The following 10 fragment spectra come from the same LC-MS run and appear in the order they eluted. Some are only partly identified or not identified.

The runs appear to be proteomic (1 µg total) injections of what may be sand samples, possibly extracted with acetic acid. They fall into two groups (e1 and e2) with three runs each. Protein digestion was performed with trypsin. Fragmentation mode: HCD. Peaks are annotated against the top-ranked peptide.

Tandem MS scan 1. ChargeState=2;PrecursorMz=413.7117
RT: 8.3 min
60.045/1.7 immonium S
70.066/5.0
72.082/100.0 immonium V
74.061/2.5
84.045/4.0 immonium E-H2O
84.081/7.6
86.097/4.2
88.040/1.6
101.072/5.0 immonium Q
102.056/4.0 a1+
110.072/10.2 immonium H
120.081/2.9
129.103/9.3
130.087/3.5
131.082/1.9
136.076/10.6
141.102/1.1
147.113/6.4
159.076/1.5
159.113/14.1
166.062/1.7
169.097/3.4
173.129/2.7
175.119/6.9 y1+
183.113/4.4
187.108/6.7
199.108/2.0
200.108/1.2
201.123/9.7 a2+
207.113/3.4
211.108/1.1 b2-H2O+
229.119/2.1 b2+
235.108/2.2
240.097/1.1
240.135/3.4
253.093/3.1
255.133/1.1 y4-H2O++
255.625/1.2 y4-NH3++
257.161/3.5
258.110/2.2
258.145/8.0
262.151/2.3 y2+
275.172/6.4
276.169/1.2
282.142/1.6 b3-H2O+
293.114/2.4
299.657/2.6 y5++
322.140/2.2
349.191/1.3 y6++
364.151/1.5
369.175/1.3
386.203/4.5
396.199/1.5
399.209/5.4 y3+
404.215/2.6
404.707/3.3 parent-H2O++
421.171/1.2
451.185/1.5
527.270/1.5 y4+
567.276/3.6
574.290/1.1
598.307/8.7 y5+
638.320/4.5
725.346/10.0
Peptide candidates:
1. EVAQHSR - 0.90

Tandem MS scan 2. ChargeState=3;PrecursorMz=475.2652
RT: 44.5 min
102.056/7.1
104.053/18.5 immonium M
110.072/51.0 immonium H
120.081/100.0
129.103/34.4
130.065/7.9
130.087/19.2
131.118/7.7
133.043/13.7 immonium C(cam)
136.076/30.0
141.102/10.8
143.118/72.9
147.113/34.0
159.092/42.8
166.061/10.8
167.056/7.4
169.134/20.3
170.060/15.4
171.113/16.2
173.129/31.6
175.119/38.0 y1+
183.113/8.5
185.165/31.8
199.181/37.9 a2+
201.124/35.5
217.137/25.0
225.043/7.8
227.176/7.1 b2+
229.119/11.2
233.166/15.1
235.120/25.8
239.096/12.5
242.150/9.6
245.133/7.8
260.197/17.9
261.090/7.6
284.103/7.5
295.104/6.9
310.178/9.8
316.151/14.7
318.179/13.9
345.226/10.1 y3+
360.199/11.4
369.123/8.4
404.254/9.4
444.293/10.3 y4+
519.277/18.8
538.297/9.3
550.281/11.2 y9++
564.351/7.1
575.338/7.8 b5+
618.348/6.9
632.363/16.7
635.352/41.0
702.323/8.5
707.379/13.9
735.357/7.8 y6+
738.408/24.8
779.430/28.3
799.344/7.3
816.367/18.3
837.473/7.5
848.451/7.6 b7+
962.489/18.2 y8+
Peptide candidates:
1. LLPHNLC[+57.0215]MVGIR via the M+1 peak - 0.95

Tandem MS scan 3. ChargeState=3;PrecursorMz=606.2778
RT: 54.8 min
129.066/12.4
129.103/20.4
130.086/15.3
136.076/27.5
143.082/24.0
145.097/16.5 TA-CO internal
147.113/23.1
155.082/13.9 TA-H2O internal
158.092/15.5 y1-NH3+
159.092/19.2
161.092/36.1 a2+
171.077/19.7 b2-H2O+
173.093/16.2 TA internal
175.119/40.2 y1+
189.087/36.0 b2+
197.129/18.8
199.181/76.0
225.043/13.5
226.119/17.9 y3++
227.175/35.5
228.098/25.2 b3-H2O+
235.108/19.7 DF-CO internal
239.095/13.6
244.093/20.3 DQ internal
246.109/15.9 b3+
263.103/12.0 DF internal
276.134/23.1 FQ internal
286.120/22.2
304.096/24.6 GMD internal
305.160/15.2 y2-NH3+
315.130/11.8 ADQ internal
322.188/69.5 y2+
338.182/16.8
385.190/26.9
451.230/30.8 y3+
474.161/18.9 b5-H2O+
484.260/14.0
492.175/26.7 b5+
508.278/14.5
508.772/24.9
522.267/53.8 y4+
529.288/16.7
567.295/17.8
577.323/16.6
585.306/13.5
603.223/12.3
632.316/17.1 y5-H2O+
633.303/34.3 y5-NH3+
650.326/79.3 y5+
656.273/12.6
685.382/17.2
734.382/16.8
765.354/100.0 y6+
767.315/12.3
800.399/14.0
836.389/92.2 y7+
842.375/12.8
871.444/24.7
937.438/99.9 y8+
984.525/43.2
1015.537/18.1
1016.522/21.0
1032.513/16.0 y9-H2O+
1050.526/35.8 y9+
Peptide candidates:
1. STGMDFQLTADQAEFR - 0.99

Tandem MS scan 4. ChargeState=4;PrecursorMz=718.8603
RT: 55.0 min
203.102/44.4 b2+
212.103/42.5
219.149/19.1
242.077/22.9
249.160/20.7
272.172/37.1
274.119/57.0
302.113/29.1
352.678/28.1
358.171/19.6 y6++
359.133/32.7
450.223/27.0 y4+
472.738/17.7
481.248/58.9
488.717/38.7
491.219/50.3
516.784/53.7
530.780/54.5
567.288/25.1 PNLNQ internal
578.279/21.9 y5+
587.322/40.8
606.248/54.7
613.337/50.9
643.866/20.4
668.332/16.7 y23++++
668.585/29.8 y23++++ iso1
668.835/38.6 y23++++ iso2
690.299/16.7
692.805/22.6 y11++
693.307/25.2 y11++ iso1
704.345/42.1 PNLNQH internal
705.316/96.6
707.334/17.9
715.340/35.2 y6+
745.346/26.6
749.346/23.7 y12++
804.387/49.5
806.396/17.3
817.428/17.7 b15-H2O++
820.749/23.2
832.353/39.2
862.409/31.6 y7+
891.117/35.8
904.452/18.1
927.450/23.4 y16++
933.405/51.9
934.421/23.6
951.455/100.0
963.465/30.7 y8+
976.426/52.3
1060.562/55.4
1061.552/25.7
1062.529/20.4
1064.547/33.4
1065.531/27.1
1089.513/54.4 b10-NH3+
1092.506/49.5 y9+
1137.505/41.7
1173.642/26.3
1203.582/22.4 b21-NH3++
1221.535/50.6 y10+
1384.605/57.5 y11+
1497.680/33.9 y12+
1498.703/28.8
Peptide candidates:
1. TTPNLNQHISGVILYEETFHQSTDK - 0.90

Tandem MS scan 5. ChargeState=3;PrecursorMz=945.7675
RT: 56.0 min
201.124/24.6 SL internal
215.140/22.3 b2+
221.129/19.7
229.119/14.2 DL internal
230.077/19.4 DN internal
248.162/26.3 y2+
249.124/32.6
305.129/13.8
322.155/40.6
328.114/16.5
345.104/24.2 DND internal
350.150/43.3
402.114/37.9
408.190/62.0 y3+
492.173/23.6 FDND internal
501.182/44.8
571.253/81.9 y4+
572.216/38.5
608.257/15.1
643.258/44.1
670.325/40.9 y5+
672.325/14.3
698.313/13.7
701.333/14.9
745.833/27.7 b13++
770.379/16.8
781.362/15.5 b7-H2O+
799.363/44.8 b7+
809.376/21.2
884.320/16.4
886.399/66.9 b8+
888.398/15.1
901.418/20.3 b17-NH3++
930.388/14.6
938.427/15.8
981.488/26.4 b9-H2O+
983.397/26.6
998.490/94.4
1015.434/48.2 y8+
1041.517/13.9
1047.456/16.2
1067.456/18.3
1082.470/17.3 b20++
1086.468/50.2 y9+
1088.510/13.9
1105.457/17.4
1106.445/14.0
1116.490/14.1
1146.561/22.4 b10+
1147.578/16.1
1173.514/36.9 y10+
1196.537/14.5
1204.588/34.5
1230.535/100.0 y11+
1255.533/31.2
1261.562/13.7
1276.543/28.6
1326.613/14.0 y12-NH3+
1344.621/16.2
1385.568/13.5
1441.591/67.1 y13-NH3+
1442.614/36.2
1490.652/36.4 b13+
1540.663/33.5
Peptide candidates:
1. TLC[+57.0215]SVHTSLFDNDLGSAESEVYC[+57.0215]TK via the M+2 peak - 0.99

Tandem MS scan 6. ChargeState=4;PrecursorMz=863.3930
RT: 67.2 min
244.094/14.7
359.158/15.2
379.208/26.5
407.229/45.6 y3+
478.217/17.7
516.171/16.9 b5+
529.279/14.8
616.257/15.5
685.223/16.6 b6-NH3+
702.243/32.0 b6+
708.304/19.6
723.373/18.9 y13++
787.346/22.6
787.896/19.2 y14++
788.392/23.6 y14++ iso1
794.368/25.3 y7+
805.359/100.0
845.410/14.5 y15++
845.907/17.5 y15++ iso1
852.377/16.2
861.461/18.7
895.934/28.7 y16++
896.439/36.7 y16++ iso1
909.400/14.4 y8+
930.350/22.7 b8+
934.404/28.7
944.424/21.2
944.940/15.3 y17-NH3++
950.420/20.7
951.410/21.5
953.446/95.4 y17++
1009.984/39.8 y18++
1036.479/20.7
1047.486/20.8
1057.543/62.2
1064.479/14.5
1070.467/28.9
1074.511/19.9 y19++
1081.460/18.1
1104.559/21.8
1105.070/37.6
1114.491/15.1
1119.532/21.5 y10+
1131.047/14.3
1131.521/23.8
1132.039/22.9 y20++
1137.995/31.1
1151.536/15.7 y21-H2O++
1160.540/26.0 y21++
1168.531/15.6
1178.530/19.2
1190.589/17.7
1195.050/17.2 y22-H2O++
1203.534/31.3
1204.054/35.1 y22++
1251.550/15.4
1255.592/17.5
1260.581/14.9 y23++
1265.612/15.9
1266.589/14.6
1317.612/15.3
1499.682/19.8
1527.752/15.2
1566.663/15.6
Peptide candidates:
1. NDDGNWIDLSGN[+0.9840]EIDTDELGRPLDSEGNPYK via the M+1 peak - 0.45
2. NDDGNWIDLSGNEIDTDELGRPLDSEGNPYK via the M+2 peak - 0.45
A deamidated peptide is hard to tell from a heavier isotope of the unmodified one.

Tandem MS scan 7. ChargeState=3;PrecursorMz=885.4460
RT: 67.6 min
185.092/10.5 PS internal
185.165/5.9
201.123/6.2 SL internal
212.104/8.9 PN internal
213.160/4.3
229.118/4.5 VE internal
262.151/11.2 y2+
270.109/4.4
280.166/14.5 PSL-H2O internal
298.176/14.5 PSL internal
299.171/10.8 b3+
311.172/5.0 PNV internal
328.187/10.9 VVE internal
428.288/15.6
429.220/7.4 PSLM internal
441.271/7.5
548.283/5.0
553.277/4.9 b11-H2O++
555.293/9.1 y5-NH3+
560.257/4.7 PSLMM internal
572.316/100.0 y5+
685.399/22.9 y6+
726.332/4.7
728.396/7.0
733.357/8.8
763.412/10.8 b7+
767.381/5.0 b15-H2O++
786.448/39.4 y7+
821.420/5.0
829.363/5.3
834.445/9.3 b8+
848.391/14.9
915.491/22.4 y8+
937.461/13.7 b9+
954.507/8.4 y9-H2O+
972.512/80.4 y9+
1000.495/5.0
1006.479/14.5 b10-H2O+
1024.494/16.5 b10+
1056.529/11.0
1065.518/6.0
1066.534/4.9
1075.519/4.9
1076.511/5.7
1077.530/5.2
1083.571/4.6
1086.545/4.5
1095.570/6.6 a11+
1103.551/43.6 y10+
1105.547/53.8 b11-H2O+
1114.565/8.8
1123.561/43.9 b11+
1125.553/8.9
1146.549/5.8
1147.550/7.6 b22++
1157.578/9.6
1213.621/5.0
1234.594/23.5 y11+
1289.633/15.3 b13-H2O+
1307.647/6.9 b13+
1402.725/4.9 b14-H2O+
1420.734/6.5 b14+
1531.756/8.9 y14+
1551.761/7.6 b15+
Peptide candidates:
1. GLQVVEHACSVPSLMMGETLPNVSR - 0.99

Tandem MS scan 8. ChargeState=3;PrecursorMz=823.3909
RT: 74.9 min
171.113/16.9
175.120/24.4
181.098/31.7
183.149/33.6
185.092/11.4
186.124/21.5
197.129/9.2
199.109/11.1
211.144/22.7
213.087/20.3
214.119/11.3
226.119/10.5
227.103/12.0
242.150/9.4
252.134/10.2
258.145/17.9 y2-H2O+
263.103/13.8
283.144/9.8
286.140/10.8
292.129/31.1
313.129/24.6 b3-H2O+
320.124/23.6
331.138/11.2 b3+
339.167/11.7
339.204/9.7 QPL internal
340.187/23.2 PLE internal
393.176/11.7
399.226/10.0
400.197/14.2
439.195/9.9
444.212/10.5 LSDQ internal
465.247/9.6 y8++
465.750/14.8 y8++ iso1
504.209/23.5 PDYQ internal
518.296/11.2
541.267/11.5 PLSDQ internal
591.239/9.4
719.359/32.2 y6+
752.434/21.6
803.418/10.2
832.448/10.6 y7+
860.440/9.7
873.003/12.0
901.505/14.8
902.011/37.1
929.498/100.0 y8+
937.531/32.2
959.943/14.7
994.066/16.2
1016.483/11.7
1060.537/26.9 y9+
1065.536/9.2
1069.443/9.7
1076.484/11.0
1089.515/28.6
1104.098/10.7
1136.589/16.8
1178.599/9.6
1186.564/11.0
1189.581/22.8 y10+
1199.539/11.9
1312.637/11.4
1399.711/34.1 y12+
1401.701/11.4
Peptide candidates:
1. GSWFSPDYQPLEMPLSDQIEK via the M+1 peak - 0.90

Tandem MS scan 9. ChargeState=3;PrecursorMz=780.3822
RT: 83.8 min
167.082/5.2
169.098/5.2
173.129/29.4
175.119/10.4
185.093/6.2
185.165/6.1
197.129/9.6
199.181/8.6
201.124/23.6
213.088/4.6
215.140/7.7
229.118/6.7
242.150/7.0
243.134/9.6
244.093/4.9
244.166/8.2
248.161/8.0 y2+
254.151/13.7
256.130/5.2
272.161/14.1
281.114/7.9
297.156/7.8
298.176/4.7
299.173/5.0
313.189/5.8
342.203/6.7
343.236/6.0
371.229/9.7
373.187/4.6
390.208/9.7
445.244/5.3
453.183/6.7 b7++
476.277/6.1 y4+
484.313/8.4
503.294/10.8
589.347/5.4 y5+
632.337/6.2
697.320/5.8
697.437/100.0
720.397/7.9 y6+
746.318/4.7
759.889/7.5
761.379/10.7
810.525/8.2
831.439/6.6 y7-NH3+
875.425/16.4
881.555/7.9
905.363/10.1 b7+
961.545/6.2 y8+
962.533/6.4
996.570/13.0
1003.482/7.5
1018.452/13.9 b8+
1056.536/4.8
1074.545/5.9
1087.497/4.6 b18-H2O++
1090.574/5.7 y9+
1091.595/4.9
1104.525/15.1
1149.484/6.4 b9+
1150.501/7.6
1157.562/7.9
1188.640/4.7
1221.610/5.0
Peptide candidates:
1. MREEC[+57.0215]QALMVELQMLLDTK via the M+1 peak - 0.90

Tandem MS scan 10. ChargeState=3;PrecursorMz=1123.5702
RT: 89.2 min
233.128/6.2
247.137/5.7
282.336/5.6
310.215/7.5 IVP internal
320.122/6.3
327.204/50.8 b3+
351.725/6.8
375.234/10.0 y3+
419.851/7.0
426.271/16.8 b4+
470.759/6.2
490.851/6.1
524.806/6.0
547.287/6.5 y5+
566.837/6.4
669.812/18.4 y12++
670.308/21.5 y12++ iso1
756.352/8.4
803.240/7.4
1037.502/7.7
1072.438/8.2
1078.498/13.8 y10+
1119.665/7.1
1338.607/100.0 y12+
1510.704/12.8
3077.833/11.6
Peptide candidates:
1. VNIVPVIDGYVVESAIC[+57.0215]SIPYGSQQMGDSLR via the M+2 peak - 0.60
2. another sequence or form - 0.40